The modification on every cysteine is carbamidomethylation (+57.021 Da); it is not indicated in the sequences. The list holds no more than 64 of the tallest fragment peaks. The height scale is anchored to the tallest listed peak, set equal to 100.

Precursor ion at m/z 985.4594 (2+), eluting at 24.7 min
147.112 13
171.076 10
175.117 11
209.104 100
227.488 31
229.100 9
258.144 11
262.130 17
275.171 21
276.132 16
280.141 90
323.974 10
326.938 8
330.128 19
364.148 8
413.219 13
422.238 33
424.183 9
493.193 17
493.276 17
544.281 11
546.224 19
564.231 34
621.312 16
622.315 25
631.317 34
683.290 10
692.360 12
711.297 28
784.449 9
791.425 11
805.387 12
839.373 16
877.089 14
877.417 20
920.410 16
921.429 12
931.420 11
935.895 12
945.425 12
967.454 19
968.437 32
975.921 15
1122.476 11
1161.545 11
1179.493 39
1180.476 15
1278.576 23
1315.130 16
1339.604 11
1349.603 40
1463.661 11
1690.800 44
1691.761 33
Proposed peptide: AHAPMIAVGSDDSSPNAMAK
Match probability: 0.99
Modified residues: none
Precursor error: +0.5 ppm
Cleavages seen: 10 of 19
Protein match: Nucleoporin SEH1 (SEH1L, A7YY75)
Location: 177-196
Order not shown by the fragments: A1-H2, P4-I6, S10-D11, P15-A19
Ions assigned:
147.112 13 y1
171.076 10 none
175.117 11 none
209.104 100 b2
227.488 31 none
229.100 9 int PM
258.144 11 none
262.130 17 b3-H2O
275.171 21 none
276.132 16 none
280.141 90 b3
323.974 10 none
326.938 8 none
330.128 19 none
364.148 8 none
413.219 13 none
422.238 33 none
424.183 9 none
493.193 17 none
493.276 17 none
544.281 11 none
546.224 19 none
564.231 34 none
621.312 16 b6
622.315 25 none
631.317 34 y6
683.290 10 none
692.360 12 b7
711.297 28 none
784.449 9 none
791.425 11 b8
805.387 12 y8
839.373 16 none
877.089 14 none
877.417 20 none
920.410 16 y9
921.429 12 none
931.420 11 none
935.895 12 none
945.425 12 none
967.454 19 none
968.437 32 none
975.921 15 none
1122.476 11 y11
1161.545 11 none
1179.493 39 y12
1180.476 15 none
1278.576 23 y13
1315.130 16 none
1339.604 11 b14
1349.603 40 y14
1463.661 11 none
1690.800 44 y17
1691.761 33 none

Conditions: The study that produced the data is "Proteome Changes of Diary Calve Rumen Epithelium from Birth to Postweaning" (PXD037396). The sample derives from Bos taurus. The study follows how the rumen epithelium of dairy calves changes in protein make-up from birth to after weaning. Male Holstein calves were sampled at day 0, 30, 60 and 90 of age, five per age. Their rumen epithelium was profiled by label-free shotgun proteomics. Sample conditions: strain: Holstein; material: rumen epithelium. The proteins were cleaved with trypsin. Acquired on Q Exactive HF with HCD.